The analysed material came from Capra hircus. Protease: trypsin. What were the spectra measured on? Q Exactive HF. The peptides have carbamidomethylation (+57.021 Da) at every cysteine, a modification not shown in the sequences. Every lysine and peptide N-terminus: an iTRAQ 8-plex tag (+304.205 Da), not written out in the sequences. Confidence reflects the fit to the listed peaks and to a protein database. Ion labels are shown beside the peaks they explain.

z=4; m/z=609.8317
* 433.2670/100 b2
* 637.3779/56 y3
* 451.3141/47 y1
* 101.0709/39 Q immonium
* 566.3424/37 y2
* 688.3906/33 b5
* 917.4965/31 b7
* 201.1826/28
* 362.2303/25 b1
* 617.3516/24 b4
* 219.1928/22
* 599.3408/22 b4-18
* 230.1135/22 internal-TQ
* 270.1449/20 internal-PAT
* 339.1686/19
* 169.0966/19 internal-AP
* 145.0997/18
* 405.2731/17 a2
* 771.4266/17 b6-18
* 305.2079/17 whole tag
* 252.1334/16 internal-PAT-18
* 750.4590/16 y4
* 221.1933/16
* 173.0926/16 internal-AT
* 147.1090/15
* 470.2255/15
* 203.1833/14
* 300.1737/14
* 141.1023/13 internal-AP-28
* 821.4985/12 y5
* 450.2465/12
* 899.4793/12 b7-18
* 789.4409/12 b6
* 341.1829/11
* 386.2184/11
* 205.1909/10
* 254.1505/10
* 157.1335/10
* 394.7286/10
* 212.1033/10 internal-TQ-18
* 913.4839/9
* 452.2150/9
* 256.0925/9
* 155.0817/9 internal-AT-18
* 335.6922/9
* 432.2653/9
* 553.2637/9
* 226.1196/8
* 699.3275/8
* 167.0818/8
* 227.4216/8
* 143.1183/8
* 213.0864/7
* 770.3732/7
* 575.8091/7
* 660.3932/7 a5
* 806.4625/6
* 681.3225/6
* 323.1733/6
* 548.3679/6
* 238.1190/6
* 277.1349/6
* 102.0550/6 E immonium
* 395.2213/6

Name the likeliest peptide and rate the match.
GAPSATQPATAETQAIADK (confidence 0.99)

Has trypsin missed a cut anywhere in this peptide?
Count: 0.

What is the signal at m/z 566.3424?
m/z 566.3424 = y2; the last 2 residues (DK), charge 1+.

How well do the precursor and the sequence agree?
Error in ppm: -5.8 (calculated m/z 609.8352).